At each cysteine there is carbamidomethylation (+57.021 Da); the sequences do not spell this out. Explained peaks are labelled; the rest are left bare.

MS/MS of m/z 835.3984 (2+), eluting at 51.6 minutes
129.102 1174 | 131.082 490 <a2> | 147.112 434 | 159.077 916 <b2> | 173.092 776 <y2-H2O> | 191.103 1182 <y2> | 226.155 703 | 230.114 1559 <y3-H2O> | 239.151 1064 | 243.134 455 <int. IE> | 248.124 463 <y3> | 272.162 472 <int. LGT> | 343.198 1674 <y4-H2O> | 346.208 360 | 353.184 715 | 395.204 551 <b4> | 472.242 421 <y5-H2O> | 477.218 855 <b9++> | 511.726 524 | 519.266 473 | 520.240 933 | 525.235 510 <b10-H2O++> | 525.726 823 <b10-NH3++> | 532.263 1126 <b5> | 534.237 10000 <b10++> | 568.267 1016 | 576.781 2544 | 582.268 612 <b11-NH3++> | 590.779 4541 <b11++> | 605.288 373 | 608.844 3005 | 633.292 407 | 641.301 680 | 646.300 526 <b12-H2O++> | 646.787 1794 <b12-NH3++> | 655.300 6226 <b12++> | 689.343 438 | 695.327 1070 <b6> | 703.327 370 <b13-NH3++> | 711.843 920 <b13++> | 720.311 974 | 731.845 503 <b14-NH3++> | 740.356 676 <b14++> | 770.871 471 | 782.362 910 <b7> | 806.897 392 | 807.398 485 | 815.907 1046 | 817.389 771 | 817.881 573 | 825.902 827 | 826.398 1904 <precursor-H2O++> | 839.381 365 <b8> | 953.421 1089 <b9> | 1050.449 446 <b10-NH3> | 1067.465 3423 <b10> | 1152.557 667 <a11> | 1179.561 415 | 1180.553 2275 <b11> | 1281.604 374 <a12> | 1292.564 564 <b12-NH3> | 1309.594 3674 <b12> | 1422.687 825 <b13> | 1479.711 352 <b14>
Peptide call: TGVHHYSGNNIELGTA
Confidence: 0.99
Elemental formula: C71H108N22O25
Calculated mass: 1668.7856 Da
Mass error: -2.0 ppm
Explained intensity: 73%
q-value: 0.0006
Protein match: Large ribosomal subunit protein eL30 (RPL30, P62888)
Location: 69-84
Species: Homo sapiens
Neutral mass: 1668.782 Da
Termini: one end was not made by the enzyme

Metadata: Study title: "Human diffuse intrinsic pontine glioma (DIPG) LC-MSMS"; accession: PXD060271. The material is from Homo sapiens. Protease for the digest: trypsin. The measurements used Q Exactive HF as the mass spectrometer and HCD for fragmentation.